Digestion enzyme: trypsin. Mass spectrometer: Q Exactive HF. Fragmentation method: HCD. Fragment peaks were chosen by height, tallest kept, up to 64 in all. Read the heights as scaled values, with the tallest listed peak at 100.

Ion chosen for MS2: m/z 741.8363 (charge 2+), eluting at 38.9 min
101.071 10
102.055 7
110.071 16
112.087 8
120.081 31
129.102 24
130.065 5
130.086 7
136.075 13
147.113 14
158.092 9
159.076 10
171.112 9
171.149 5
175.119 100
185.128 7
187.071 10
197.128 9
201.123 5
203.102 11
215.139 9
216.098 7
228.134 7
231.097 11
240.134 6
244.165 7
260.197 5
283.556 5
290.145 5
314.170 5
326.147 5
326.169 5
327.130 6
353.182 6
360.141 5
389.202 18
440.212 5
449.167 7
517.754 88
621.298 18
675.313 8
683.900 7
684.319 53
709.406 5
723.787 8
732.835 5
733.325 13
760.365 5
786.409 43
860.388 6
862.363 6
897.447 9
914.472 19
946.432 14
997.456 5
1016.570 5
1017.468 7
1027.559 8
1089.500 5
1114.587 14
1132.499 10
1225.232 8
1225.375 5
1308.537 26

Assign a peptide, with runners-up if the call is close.
- DAFDAGERPSFDR: 99%

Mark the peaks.
m/z 102.055: E immonium
m/z 112.087: R-NH3 immonium
m/z 120.081: F immonium
m/z 158.092: y(1)-NH3
m/z 159.076: a(2)
m/z 175.119: y(1)
m/z 187.071: b(2)
m/z 290.145: y(2)
m/z 389.202: y(6)++
m/z 449.167: b(4)
m/z 517.754: y(9)++
m/z 621.298: y(5)
m/z 675.313: y(12)-H2O++
m/z 684.319: y(12)++
m/z 732.835: prec-H2O++
m/z 733.325: prec-NH3++
m/z 760.365: y(6)-NH3
m/z 862.363: b(8)
m/z 946.432: y(8)-NH3
m/z 1017.468: y(9)-NH3
m/z 1132.499: y(10)-NH3
m/z 1308.537: b(12)

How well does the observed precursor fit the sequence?
The deviation from the calculated m/z of 741.8340 is +3.1 ppm.

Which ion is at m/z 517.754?
The signal at m/z 517.754 is annotated y(9)++: the last 9 residues (AGERPSFDR), charge 2+.

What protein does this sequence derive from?
Rho GTPase-activating protein 25 (ARHGAP25, P42331), residues 212 to 224.